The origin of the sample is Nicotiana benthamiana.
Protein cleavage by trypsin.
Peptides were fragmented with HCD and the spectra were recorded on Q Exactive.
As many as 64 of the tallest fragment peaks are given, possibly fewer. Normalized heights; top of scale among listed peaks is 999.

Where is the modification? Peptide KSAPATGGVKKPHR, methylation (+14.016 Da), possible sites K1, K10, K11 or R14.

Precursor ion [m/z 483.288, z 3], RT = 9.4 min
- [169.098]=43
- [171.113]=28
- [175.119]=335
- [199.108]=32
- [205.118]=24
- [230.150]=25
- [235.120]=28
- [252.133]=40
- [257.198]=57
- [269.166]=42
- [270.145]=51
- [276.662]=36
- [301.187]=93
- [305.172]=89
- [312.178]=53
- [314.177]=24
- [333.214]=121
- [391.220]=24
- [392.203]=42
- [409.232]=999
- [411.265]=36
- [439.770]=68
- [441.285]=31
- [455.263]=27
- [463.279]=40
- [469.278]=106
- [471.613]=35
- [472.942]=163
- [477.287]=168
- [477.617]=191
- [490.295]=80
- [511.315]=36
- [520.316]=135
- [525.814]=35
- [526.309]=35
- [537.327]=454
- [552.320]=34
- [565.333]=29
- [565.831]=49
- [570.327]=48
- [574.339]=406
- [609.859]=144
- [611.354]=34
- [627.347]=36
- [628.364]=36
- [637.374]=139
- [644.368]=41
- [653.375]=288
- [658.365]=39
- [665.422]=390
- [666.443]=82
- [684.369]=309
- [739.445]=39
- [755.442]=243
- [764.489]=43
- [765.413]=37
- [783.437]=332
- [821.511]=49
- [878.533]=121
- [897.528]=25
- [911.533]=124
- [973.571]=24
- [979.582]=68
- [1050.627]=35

The peptide is K[+14.0157]SAPATGGVKKPHR; the site is K1. Localization to K1 is in line with y11²⁺ at 574.339, y5 at 665.422 and b9 at 783.437; localization to K10 is not. The signal assigned to y4 at 537.327, y11²⁺ at 574.339 and y5 at 665.422 is compatible with K1 and not with K11. y3 at 409.232, y4 at 537.327 and y11²⁺ at 574.339 can be explained by K1 but not by R14.

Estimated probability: 90%
Explained peaks: 169.098 int AP | 175.119 y1 | 205.118 y3²⁺ | 230.150 b2 | 235.120 int PH | 252.133 int PAT-H2O | 257.198 int KK | 269.166 y4²⁺ | 270.145 int PAT | 276.662 b6-H2O²⁺ | 301.187 b3 | 305.172 b7-H2O²⁺ | 312.178 y2 | 314.177 b7²⁺ | 333.214 y5²⁺ | 391.220 y3-H2O | 392.203 y3-NH3 | 409.232 y3 | 439.770 y8²⁺ | 441.285 a5 | 469.278 b5 | 477.287 parent-H2O³⁺ | 477.617 parent-NH3³⁺ | 490.295 y9²⁺ | 511.315 b11-H2O²⁺ | 520.316 b11²⁺ | 525.814 y10²⁺ | 537.327 y4 | 552.320 b6-H2O | 565.333 y11-H2O²⁺ | 565.831 y11-NH3²⁺ | 570.327 b6 | 574.339 y11²⁺ | 609.859 y12²⁺ | 627.347 b7 | 628.364 b13-H2O²⁺ | 637.374 b13²⁺ | 644.368 y13-H2O²⁺ | 653.375 y13²⁺ | 665.422 y5 | 684.369 b8 | 755.442 a9 | 764.489 y6 | 783.437 b9 | 821.511 y7 | 878.533 y8 | 911.533 b10 | 979.582 y9 | 1050.627 y10